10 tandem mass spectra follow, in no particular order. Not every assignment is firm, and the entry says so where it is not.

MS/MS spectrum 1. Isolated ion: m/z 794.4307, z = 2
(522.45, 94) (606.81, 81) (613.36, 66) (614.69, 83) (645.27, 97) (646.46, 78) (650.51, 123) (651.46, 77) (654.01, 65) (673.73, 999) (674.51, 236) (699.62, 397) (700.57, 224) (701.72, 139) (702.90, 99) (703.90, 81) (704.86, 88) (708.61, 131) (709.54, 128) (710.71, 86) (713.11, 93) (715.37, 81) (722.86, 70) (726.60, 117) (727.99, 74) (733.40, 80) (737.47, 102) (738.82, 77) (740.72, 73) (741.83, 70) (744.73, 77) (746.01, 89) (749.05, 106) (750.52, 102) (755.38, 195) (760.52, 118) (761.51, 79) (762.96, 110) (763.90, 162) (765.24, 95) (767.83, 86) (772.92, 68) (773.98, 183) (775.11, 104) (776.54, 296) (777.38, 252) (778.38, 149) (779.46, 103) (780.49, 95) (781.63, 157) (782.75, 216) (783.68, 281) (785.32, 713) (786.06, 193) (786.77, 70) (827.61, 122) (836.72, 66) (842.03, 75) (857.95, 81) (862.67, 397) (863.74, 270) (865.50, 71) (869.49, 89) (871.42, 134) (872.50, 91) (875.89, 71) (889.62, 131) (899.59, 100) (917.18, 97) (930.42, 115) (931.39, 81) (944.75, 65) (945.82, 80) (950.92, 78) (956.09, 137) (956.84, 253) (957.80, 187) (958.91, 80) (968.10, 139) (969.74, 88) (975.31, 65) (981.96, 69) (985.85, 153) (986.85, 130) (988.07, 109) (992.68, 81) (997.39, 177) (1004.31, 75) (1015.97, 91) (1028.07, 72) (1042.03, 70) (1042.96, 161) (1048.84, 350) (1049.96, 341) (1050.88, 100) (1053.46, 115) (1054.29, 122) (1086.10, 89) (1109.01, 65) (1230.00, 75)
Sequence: ELPSLWYPVQVTR
Probability correct: 65%
Observed mass: 1586.847 Da
Interpreted peaks:
y(6)+ 699.62
y(7)+ 862.67
y(8)+ 1048.84
y(11)++ 673.73
b(6)+ 726.60
b(7)+ 889.62
b(5)-H2O+ 522.45
b(6)-H2O+ 708.61
precursor-H2O++ 785.32
y(6)+ 13C 700.57
y(7)+ 13C 863.74

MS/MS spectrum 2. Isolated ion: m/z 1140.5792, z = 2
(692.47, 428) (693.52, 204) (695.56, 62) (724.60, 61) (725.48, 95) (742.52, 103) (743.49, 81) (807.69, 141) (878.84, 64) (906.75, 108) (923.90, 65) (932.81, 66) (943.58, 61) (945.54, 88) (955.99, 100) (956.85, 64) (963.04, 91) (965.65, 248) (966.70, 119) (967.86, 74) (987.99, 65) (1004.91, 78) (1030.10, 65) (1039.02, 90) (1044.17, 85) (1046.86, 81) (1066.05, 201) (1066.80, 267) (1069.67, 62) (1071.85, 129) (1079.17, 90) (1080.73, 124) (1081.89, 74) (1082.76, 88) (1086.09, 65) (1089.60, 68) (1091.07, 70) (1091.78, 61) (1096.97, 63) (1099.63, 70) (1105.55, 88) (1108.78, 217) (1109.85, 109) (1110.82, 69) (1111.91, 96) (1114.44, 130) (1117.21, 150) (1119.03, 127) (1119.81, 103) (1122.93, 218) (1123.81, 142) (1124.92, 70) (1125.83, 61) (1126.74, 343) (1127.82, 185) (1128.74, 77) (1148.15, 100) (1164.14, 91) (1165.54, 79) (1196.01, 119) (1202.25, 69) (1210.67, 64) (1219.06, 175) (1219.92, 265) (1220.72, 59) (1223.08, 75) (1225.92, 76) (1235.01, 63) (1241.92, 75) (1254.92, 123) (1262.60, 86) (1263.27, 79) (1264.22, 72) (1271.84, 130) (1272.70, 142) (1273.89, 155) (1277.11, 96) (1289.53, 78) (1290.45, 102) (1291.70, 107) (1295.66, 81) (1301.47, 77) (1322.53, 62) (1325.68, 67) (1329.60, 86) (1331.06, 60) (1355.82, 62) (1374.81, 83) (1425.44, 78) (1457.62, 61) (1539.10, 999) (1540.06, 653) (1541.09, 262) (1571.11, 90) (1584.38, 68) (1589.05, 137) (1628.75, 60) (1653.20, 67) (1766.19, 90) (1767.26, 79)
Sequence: AGATTLNIPDTVGYTLPSEFGR
Probability correct: 90%
Calculated monoisotopic mass: 2279.1434 Da
Observed mass: 2279.144 Da
Order not shown by the fragments: G2-L6, N7-I8, P9-T11, T15-L16, P17-R22
Interpreted peaks:
y(6)+ 692.47
y(8)+ 906.75
y(9)+ 1069.67
y(10)+ 1126.74
y(11)+ 1225.92
y(14)+ 1539.10
y(16)+ 1766.19
y(21)++ 1105.55
b(8)+ 742.52
b(14)+ 1374.81
b(16)+ 1589.05
y(10)-H2O+ 1108.78
b(8)-H2O+ 724.60
b(8)-NH3+ 725.48
b(16)-H2O+ 1571.11
y(6)+ 13C 693.52
y(10)-H2O+ 13C 1109.85
y(10)+ 13C 1127.82
y(14)+ 13C 1540.06
y(16)+ 13C 1767.26

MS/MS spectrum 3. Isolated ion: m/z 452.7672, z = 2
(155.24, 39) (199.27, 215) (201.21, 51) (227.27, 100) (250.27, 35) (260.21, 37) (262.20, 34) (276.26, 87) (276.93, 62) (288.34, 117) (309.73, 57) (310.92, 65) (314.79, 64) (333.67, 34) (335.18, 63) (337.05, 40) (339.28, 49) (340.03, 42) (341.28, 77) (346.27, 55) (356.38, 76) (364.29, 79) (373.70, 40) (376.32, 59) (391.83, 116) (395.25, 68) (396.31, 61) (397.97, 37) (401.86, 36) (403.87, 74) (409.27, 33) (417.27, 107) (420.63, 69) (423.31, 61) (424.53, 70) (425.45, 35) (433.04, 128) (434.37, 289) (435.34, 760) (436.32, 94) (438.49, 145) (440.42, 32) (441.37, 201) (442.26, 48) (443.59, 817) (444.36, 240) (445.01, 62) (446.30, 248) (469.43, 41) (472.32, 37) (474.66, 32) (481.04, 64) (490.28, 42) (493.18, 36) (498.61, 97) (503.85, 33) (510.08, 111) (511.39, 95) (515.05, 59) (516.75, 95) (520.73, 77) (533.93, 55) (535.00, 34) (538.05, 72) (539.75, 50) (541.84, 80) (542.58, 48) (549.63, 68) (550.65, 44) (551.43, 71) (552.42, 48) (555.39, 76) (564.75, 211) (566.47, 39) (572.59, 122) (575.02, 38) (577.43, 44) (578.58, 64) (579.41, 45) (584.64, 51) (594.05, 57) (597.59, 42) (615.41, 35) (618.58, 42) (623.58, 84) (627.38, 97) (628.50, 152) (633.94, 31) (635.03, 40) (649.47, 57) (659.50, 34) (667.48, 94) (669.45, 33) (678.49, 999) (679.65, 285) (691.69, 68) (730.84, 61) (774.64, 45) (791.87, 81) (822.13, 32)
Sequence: unidentified
Observed mass: 903.520 Da

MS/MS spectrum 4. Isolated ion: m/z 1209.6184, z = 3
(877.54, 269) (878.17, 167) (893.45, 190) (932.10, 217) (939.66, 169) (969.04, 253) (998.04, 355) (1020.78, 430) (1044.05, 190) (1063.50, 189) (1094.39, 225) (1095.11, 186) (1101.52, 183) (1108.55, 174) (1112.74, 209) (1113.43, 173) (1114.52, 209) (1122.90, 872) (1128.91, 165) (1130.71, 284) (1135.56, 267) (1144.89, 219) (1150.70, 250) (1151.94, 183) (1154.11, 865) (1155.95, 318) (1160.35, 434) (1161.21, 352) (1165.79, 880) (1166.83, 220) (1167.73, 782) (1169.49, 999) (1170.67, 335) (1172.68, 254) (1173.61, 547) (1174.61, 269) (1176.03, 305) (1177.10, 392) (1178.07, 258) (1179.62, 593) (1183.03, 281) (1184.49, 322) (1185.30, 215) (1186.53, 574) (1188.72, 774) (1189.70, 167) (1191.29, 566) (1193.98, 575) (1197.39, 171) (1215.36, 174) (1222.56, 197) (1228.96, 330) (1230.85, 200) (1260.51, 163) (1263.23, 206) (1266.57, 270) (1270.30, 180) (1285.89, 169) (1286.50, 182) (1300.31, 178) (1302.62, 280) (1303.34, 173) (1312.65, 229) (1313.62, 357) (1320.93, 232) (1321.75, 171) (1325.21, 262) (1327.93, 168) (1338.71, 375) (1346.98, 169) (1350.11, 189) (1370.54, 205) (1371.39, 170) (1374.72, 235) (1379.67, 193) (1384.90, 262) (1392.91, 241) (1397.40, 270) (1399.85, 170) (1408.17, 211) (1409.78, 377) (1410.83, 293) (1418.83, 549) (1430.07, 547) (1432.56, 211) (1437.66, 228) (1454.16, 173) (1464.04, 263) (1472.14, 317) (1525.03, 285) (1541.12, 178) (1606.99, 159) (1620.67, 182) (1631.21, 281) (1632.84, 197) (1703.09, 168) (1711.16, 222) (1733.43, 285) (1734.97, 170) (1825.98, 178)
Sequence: none found
Observed mass: 3625.833 Da

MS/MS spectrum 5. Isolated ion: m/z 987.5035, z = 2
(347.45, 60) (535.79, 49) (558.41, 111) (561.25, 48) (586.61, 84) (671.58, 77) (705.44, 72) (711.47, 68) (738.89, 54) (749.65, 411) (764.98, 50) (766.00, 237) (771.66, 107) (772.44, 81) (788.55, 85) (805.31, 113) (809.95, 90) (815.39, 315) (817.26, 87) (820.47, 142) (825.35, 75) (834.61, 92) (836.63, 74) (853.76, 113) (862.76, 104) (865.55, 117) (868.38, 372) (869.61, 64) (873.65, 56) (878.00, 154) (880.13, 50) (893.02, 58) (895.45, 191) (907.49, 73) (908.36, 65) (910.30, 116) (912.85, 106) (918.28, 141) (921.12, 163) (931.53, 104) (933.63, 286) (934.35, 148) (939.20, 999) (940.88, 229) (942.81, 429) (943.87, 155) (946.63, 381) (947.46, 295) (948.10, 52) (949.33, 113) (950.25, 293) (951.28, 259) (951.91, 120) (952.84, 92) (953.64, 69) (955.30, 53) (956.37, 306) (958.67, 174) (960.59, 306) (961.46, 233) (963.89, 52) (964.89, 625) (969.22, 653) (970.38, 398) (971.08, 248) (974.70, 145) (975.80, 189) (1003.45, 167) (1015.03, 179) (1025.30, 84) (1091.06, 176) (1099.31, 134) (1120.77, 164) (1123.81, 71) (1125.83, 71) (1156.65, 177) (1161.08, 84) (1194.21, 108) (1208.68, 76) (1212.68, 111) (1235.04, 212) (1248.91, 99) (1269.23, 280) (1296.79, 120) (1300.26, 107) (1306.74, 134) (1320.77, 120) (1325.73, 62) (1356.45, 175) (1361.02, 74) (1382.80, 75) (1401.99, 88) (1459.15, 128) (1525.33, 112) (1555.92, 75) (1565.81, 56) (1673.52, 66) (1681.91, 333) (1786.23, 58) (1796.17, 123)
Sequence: not identified
Observed mass: 1972.992 Da

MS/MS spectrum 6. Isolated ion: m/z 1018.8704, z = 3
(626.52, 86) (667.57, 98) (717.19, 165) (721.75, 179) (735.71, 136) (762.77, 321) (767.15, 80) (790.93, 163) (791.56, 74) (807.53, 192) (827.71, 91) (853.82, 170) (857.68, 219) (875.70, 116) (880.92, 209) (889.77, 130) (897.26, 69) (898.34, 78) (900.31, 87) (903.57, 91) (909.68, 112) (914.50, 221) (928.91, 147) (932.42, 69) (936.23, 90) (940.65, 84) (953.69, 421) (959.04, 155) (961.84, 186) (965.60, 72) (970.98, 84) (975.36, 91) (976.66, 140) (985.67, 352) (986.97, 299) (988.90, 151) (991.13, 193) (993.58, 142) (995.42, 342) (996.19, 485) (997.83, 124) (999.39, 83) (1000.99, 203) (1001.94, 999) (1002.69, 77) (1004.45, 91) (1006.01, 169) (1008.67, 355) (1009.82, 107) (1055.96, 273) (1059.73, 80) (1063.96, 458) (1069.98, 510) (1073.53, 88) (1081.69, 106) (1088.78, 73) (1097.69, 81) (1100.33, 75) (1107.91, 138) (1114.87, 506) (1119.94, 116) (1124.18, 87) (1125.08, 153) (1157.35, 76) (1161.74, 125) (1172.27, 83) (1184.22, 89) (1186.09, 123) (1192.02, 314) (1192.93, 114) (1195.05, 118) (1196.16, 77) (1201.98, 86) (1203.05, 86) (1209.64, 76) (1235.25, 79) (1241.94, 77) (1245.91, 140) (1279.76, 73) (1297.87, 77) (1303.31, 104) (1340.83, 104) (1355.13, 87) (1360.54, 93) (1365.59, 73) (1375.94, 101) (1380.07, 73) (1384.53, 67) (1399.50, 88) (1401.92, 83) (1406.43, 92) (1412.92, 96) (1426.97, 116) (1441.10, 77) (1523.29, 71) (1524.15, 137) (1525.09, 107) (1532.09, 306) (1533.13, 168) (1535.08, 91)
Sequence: no reliable match
Observed mass: 3053.589 Da

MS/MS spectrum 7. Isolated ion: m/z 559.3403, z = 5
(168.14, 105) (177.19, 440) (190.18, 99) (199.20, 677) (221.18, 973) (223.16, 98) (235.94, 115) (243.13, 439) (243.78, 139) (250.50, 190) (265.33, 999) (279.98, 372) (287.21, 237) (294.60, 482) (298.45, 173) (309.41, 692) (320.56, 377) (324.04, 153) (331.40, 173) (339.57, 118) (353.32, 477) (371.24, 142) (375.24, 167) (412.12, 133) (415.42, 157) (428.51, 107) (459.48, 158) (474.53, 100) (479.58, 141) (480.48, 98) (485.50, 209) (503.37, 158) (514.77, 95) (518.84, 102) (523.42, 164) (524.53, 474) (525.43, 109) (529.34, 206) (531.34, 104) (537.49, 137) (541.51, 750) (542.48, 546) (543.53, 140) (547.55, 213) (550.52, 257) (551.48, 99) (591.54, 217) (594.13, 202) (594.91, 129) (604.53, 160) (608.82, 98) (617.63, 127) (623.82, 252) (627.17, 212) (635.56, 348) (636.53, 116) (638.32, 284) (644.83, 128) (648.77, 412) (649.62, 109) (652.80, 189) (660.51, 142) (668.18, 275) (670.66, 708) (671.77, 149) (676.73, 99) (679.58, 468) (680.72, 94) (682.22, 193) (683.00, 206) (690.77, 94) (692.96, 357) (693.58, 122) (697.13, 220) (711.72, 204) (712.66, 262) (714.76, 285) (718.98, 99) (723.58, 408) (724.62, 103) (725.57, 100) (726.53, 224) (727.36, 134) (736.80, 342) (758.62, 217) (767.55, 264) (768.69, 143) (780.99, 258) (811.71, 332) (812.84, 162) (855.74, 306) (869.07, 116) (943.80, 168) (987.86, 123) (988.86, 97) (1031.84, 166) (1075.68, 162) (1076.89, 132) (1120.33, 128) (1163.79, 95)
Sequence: unassigned
Observed mass: 2791.665 Da

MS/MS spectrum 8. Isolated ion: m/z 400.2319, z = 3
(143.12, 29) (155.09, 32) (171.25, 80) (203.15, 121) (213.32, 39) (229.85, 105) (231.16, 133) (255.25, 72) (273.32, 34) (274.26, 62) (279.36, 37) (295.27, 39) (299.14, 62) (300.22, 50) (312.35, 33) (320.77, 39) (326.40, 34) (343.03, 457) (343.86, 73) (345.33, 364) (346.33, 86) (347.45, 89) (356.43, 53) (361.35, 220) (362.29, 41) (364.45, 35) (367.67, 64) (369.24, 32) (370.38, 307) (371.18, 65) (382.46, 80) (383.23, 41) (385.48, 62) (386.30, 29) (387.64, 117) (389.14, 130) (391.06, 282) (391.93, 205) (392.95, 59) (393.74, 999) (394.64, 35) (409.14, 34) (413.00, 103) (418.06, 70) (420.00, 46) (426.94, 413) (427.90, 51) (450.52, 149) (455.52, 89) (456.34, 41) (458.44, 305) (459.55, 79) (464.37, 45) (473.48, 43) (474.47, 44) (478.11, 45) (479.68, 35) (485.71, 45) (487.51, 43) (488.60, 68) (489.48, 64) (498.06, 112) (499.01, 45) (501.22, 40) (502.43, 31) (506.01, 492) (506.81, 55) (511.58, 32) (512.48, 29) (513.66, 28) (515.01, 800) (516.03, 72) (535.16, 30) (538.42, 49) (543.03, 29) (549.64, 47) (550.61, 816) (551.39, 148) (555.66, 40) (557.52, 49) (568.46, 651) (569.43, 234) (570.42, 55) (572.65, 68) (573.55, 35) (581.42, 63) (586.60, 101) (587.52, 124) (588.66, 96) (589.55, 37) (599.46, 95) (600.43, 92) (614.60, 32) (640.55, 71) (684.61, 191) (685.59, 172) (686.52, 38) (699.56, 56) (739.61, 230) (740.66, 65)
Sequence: unknown
Observed mass: 1197.674 Da

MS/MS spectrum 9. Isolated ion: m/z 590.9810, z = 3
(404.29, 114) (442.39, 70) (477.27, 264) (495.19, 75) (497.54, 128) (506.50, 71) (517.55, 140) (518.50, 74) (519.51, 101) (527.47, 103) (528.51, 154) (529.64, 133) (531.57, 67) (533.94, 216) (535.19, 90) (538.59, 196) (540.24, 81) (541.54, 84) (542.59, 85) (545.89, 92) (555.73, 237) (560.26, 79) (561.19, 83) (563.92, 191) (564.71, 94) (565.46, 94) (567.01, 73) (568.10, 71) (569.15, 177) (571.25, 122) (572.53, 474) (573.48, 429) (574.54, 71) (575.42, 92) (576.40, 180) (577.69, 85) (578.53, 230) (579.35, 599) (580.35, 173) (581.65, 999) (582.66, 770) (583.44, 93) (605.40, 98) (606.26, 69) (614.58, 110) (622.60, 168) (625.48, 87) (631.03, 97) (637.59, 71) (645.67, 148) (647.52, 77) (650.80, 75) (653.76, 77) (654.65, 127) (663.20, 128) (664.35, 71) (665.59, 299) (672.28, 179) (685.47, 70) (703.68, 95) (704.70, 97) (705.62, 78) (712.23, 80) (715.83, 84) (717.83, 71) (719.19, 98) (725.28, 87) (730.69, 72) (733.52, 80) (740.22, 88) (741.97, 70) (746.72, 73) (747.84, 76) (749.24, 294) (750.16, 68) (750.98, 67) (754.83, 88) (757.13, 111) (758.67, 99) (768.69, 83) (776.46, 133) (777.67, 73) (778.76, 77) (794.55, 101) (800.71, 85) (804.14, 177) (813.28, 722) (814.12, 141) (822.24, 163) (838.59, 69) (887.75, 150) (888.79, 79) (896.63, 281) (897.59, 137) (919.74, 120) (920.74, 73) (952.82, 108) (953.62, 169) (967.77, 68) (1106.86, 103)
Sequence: [-17.0265]-QFGLDHTNPLHGPVKK
Probability correct: 70%
Observed mass: 1769.921 Da
Interpreted peaks:
y(5)+ 528.51
y(6)+ 665.59
y(7)+ 778.76
y(11)++ 614.58
y(12)++ 672.28
y(14)++ 757.13
b(8)+ 896.63
b(9)++ 497.54
b(11)++ 622.60
b(14)++ 749.24
b(15)++ 813.28
y(6)-H2O+ 647.52
b(8)+ 13C 897.59

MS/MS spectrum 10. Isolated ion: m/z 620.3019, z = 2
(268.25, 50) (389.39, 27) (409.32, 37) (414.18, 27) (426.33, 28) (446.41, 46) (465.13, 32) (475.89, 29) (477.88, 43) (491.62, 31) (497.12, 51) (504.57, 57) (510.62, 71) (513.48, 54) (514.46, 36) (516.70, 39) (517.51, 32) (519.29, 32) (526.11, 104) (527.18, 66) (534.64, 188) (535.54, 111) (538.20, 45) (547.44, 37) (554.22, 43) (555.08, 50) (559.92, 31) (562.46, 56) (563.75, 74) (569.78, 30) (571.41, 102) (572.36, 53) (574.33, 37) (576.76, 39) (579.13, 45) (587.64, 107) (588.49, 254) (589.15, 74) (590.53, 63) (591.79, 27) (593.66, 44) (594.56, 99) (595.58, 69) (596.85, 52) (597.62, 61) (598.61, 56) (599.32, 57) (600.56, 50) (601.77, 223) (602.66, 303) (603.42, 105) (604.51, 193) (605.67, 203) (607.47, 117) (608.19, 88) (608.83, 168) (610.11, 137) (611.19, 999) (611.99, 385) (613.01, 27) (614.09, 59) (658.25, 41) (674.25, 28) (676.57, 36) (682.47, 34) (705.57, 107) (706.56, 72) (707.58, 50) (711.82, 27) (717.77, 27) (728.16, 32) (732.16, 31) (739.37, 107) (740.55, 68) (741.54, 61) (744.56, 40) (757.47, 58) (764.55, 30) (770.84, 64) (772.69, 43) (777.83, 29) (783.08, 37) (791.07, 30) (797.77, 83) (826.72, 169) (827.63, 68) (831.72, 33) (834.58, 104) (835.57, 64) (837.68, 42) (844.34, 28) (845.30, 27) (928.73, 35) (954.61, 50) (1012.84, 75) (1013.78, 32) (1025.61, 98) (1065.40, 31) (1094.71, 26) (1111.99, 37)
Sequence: LTAQSGSGESFR
Probability correct: 95%
Calculated monoisotopic mass: 1238.5891 Da
Protein: Uncharacterized protein (SELMODRAFT_85059, D8R3W0)
Observed mass: 1238.589 Da
Order not shown by the fragments: L1-T2, S7-E9, S10-R12
Interpreted peaks:
y(3)+ 409.32
y(6)+ 682.47
y(7)+ 739.37
y(8)+ 826.72
y(9)+ 954.61
y(10)+ 1025.61
b(3)-H2O+ 268.25
precursor-H2O++ 611.19
y(8)+ 13C 827.63

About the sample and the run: The sample analysed here came from Selaginella moellendorffii. The digestion used trypsin. MS used: Orbitrap Fusion Lumos. Fragment tolerance: 0.5 m/z.